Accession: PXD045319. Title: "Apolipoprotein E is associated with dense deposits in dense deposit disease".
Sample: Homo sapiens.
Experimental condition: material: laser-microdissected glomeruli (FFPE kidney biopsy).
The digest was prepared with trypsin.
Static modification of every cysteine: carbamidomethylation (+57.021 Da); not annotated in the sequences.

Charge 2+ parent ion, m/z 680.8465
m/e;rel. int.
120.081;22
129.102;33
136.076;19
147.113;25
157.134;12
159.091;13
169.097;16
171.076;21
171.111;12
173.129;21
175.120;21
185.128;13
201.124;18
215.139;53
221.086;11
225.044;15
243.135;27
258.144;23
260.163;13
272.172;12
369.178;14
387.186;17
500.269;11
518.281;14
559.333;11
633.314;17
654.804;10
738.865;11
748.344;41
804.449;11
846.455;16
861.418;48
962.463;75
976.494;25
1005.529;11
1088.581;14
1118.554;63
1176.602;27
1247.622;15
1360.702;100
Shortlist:
#1 LEK(+27.99)TIDDLEEK (confidence 90%)
PTMs: formylation on K3
Calculated monoisotopic mass: 1359.6769 Da
Share of listed intensity explained: 49%
Cleavages seen: 8 of 10
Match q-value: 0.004
Protein match: Tropomyosin alpha-4 chain (TPM4, P67936)
Location: 213-223
Annotated peaks:
y1-H2O	129.10
y1	147.11
a2	215.14
b2	243.14
y2-H2O	258.14
y3-H2O	387.19
b4	500.27
y4	518.28
y5	633.31
y6	748.34
y7	861.42
y8	962.46
y9	1118.55
y10	1247.62